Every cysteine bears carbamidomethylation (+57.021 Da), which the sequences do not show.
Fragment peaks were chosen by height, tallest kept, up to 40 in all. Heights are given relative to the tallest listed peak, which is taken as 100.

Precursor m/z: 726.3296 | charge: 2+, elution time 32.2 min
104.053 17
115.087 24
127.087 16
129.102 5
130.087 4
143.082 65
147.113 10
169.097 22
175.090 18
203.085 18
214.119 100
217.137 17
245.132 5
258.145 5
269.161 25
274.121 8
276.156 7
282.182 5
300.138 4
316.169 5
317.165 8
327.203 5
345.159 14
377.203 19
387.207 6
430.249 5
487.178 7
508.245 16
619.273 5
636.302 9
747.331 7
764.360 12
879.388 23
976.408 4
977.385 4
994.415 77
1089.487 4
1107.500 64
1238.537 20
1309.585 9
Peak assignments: {"y1 +K": 147.113, "y2 +E": 276.156, "y3 +T": 377.203, "y4 +M": 508.245, "y5 +Q": 636.302, "y6 +Q": 764.360, "y7 +D": 879.388, "y8 +D": 994.415, "y9 +L": 1107.500, "y10 +M": 1238.537, "y11 +A": 1309.585, "b2 +AA": 143.082, "b3 +A": 214.119, "b4 +M": 345.159, "y1-H2O": 129.102, "y1-NH3": 130.087, "y2-H2O": 258.145, "y5-NH3": 619.273, "y6-NH3": 747.331, "y8-H2O": 976.408, "y8-NH3": 977.385, "y9-H2O": 1089.487, "a2": 115.087, "a4": 317.165, "internal-AM-CO": 175.090, "internal-AM": 203.085, "internal-ML-CO": 217.137, "internal-ML": 245.132, "internal-AAM": 274.121, "internal-AML": 316.169, "internal-AAML": 387.207, "internal-DDQQ": 487.178, "imm M": 104.053}
Potential peptides: {"AAAMLDDQQMTEK": "confident, 99%"}
PTMs: none
Elemental formula: C58H98N16O23S2
Intensity explained: 88%
Backbone bonds with an ion: 11 of 12
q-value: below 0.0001
Precursor neutral mass: 1450.645 Da
Order taken from the database: none

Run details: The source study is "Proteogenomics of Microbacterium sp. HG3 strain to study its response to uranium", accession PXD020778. Derived from Microbacterium sp. Recorded for this sample: strain: HG3. Peptides were generated by digestion with trypsin. Mass spectrometer: Q Exactive HF.